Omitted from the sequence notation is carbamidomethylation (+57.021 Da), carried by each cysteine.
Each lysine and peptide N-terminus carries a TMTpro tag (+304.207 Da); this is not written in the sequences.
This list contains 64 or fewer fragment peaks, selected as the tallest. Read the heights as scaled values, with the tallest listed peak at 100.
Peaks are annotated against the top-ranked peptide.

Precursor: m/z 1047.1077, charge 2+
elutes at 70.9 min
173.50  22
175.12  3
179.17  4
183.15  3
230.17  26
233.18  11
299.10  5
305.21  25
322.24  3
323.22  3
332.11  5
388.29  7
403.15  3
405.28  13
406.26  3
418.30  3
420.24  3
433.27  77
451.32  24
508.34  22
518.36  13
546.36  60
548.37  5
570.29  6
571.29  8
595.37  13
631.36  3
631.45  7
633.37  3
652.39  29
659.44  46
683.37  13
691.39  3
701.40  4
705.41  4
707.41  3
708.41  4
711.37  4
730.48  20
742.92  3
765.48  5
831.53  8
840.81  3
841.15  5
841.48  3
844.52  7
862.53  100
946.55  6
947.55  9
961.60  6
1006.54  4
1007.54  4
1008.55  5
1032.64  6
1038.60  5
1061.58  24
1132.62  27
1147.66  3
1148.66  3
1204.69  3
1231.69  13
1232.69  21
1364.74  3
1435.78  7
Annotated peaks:
- y1, 451.32
- y2, 508.34
- y3, 595.37
- y4, 652.39
- y5, 765.48
- y6, 862.53
- y7, 961.60
- y8, 1032.64
- y9, 1147.66
- b1, 433.27
- b2, 546.36
- b3, 659.44
- b4, 730.48
- b5, 831.53
- b6, 946.55
- b7, 1061.58
- b8, 1132.62
- b9, 1231.69
- y6-H2O, 844.52
- a1, 405.28
- a2, 518.36
- a3, 631.45
- precursor-NH3++, 1038.60
- TDD internal, 332.11
- ATDD internal, 403.15
- intact tag, 305.21
- y9 isotope, 1148.66
Likeliest peptide: QLIATDDAVPLGSGK
Certainty: 99%
Alternatives: none found
Elemental formula: C80[13C]14H159N19[15N]4O29
Monoisotopic mass: 2092.2025 Da
Precursor mass error: -0.8 ppm
Intensity explained: 72%
Bond coverage: 14 of 14
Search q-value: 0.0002
Order taken from the database: none

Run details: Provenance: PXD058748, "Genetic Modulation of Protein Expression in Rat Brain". This sample is of Rattus norvegicus origin. Sample details: material: whole brain. The digest was prepared with trypsin. Acquired on Orbitrap Fusion with HCD.